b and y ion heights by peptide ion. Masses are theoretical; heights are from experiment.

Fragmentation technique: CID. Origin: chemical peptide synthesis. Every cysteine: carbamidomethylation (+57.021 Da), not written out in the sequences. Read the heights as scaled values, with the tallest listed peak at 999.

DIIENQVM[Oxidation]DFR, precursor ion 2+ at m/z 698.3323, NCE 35
229.12 29 b(2)
322.19 428 y(2)
342.20 86 b(3)
437.21 185 y(3)
471.24 114 b(4)
584.25 328 y(4)
585.29 86 b(5)
640.82 999 y(10)++
683.32 29 y(5)
713.35 57 b(6)
812.41 100 b(7)
959.45 71 b(8)
1074.48 200 b(9)
1221.55 100 b(10)

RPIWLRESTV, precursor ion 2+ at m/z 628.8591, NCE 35
219.13 43 y(2)
254.16 87 b(2)
367.25 130 b(3)
411.76 348 b(6)++
476.28 348 b(7)++
502.28 130 y(8)++
519.80 304 b(8)++
550.81 87 y(9)++
553.32 217 b(4)
570.32 521 b(9)++
591.31 87 y(5)
666.41 217 b(5)
704.39 87 y(6)
890.47 217 y(7)
1003.56 217 y(8)
1100.61 999 y(9)

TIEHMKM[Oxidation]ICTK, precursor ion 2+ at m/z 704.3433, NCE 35
215.14 95 b(2)
248.16 95 y(2)
398.71 95 y(6)++
408.19 428 y(3)
481.24 380 b(4)
500.75 428 b(8)++
521.28 238 y(4)
532.76 999 y(8)++
580.77 143 b(9)++
597.28 999 y(9)++
612.28 619 b(5)
631.29 428 b(10)++
653.82 190 y(10)++
668.31 571 y(5)
740.38 190 b(6)
796.41 666 y(6)
887.41 95 b(7)
927.45 619 y(7)
1000.50 380 b(8)
1064.51 333 y(8)
1160.53 238 b(9)
1193.55 238 y(9)
1261.57 190 b(10)

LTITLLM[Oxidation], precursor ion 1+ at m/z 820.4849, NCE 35
279.14 270 y(2)
328.22 135 b(3)
392.22 324 y(3)
429.27 189 b(4)
493.27 540 y(4)
542.35 837 b(5)
606.35 297 y(5)
655.44 999 b(6)
707.40 54 y(6)

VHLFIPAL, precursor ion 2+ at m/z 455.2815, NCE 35
132.10 40 y(1)
203.14 30 y(2)
300.19 929 y(3)
350.22 20 b(3)
354.22 180 b(6)++
389.73 340 b(7)++
405.75 10 y(7)++
413.28 60 y(4)
497.29 60 b(4)
560.34 20 y(5)
610.37 999 b(5)
707.42 50 b(6)
778.46 460 b(7)

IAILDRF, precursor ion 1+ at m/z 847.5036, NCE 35
298.21 120 b(3)
322.19 999 y(2)
411.30 70 b(4)
437.21 50 y(3)
526.32 90 b(5)
550.30 40 y(4)
663.38 80 y(5)
682.42 689 b(6)
734.42 60 y(6)

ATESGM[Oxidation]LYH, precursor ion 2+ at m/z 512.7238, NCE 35
156.08 61 y(1)
173.09 212 b(2)
302.13 61 b(3)
319.14 212 y(2)
389.17 182 b(4)
426.68 605 y(7)++
432.22 242 y(3)
446.19 30 b(5)
477.21 363 y(8)++
579.26 121 y(4)
593.22 61 b(6)
636.28 575 y(5)
706.31 91 b(7)
723.31 999 y(6)
852.36 878 y(7)
869.37 91 b(8)

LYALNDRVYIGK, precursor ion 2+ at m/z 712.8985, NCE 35
204.13 100 y(2)
277.15 260 b(2)
317.22 240 y(3)
348.19 270 b(3)
368.23 10 y(6)++
461.28 40 b(4)
473.26 30 b(8)++
480.28 190 y(4)
482.76 20 y(8)++
539.31 190 y(9)++
554.79 30 b(9)++
575.32 699 b(5)
579.35 70 y(5)
611.33 10 b(10)++
639.85 20 b(11)++
656.36 380 y(11)++
690.35 170 b(6)
735.45 490 y(6)
846.45 130 b(7)
850.48 190 y(7)
945.52 370 b(8)
964.52 529 y(8)
1077.61 230 y(9)
1108.58 579 b(9)
1148.64 430 y(10)
1221.66 999 b(10)
1278.68 280 b(11)
1311.71 10 y(11)

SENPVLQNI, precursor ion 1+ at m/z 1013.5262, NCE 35
331.12 10 b(3)
374.20 50 y(3)
428.18 10 b(4)
487.29 170 y(4)
527.25 120 b(5)
640.33 559 b(6)
683.41 929 y(6)
768.39 999 b(7)
797.45 380 y(7)
882.43 579 b(8)

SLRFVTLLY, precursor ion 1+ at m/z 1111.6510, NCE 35
357.22 80 b(3)
504.29 80 b(4)
603.36 70 b(5)
704.41 120 b(6)
755.43 20 y(6)
817.49 430 b(7)
911.53 120 y(7)
930.58 999 b(8)
1024.62 30 y(8)

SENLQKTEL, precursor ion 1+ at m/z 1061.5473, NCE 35
331.12 40 b(3)
444.21 130 b(4)
490.29 230 y(4)
572.27 270 b(5)
618.35 110 y(5)
700.36 130 b(6)
731.43 70 y(6)
801.41 719 b(7)
845.47 230 y(7)
930.45 999 b(8)